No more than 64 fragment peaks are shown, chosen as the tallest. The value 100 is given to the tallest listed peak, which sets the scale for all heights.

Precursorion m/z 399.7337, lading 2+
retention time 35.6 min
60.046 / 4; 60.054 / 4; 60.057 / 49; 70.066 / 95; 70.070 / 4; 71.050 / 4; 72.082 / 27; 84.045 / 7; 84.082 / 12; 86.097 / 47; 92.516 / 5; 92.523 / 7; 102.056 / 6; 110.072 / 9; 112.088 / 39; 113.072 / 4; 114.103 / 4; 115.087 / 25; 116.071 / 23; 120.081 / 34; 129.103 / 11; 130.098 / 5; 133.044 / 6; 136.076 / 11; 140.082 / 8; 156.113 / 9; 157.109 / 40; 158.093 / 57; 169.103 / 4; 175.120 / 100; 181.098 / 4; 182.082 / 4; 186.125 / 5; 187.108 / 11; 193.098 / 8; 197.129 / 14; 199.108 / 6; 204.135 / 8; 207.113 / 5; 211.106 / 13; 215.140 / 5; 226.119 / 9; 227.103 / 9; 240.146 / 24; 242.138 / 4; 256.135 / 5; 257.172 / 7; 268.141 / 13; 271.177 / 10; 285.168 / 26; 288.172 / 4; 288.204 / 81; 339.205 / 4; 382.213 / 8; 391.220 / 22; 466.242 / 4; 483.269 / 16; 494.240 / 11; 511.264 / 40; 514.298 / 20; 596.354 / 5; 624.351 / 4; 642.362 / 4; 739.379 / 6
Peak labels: {"y1": 175.120, "y2": 288.204, "y6": 642.362, "b4": 382.213, "b5": 511.264, "b5^2": 256.135, "b6": 624.351, "y1-H2O": 157.109, "y1-NH3": 158.093, "y2-NH3": 271.177, "b5-NH3": 494.240, "a5": 483.269, "a6": 596.354, "p-NH3^2": 391.220, "internal GPA": 226.119, "imm(P)": 70.066, "imm(E-H2O)": 84.045, "imm(L/I)": 86.097, "imm(E)": 102.056, "imm(R-NH3)": 112.088}
Rank 1: RGPAELR
Confidence: 60%
Neutral mass: 797.453 Da

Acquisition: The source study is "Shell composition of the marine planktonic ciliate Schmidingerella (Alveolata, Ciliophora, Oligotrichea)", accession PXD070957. Sample details: organism: Schmidingerella; strain: SPMC 176; material: shells; medium: artificial seawater with f/2 medium, fed Heterocapsa triquetra and Isochrysis galbana; extract: proteinase K then trypsin digest. Digestion protease: trypsin. The measurements used Q Exactive as the mass spectrometer and HCD for fragmentation.